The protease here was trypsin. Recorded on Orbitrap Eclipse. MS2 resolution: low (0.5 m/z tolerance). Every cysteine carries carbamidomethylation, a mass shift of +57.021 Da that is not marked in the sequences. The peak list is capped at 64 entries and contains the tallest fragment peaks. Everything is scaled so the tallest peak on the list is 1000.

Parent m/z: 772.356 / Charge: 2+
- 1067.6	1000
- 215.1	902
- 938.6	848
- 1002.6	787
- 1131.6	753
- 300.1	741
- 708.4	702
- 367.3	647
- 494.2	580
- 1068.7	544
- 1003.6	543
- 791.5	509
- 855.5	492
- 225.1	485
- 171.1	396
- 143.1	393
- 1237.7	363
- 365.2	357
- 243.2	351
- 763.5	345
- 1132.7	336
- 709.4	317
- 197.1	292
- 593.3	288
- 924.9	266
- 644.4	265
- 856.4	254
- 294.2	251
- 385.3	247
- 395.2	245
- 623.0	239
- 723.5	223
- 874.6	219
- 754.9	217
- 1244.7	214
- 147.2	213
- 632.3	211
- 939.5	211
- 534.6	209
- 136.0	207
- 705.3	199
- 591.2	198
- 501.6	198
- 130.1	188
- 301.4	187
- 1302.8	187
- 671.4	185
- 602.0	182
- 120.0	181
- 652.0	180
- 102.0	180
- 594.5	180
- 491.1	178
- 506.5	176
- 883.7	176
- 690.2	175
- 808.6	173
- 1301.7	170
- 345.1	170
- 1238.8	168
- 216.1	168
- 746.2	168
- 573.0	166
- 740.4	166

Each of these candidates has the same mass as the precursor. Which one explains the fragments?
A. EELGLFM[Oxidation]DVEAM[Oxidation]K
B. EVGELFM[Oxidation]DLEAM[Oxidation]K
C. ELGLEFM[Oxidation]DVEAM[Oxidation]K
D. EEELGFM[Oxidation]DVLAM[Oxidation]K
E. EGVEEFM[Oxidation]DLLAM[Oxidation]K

Candidate C, ELGLEFM[Oxidation]DVEAM[Oxidation]K.

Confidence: secure, 99%
Fragment matches: {"a2+": 215.1, "y8+": 1002.6, "y9+": 1131.6, "b3+": 300.1, "y6+": 708.4, "y4+": 494.2, "y8+ isotope": 1003.6, "y7+": 855.5, "b2-H2O+": 225.1, "y3+": 365.2, "b2+": 243.2, "prec-H2O++": 763.5, "y9+ isotope": 1132.7, "y6+ isotope": 709.4, "y5+": 593.3, "y7+ isotope": 856.4, "y2+": 294.2, "a4+": 385.3, "b4-H2O+": 395.2, "y10++": 623.0, "y10+": 1244.7, "y1+": 147.2, "y1-NH3+": 130.1, "b6-H2O+": 671.4, "imm(F)": 120.0, "a1+": 102.0, "y11+": 1301.7}